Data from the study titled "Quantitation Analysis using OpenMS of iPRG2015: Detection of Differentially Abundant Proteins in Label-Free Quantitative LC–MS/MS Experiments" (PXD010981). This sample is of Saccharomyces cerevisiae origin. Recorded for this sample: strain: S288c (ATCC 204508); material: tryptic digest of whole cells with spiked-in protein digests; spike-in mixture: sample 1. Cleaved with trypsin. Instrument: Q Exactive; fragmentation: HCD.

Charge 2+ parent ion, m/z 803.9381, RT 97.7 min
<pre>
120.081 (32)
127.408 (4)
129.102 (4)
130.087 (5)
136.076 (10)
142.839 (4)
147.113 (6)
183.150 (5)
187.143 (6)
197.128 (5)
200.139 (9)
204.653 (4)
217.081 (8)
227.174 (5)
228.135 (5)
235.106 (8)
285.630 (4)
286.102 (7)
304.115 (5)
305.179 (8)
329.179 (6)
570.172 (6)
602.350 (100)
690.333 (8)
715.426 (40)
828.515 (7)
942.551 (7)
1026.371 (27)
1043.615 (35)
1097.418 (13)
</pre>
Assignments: imm(F) at 120.081, y1-H2O at 129.102, y1-NH3 at 130.087, y1 at 147.113, y2-H2O at 200.139, int(DT) at 217.081, int(LL) at 227.174, int(NL) at 228.135, b2 at 235.106, y3 at 305.179, int(LTN) at 329.179, y6 at 602.350, y7 at 715.426, y8 at 828.515, y9 at 942.551, y10 at 1043.615
First choice: FSDTLTNLLPSISAK - 99%
Elemental formula: C72H119N17O24; Monoisotopic mass: 1605.8614 Da; Mass error: +0.2 ppm; Backbone bonds with an ion: 8 of 14; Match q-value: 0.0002; Protein match: mRNA-binding protein PUF2 (PUF2, Q12221); Protein positions: 71-85; Neutral mass: 1605.862 Da; Residues the ladder does not order: F1-S2, D3-L5, P10-I12, S13-A14